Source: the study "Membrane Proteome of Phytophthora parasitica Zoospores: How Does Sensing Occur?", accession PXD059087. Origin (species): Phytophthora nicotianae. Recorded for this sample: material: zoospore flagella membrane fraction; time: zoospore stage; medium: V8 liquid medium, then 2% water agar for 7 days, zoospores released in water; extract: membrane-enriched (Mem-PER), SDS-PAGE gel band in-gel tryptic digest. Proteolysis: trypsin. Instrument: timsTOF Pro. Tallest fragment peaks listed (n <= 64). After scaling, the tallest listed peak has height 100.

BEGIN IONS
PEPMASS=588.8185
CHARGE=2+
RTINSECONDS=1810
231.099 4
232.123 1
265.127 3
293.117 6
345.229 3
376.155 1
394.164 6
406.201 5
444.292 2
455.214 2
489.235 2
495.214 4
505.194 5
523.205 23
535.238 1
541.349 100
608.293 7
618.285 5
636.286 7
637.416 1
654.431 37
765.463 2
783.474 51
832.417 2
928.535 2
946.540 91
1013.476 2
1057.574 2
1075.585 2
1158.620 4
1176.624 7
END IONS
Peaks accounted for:
y5	541.349
y8	946.540
y7	783.474
y6	654.431
b4	523.205
a5	608.293
b5	636.286
int(EY)	293.117
b3	394.164
int(YEL)	406.201
b5-H2O	618.285
b4-H2O	505.194
b2	231.099
a4	495.214
y3	345.229
y9	1075.585
y7-H2O	765.463
y4	444.292
y9-H2O	1057.574
b7	832.417
y8-H2O	928.535
b3-H2O	376.155
y6-NH3	637.416
Likeliest peptide: TEYELPVLGR (0.99)
Theoretical neutral mass: 1175.6186 Da
Precursor mass error: +3.2 ppm
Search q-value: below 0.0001
Precursor neutral mass: 1175.622 Da
Stretches of unproven order: L8-R10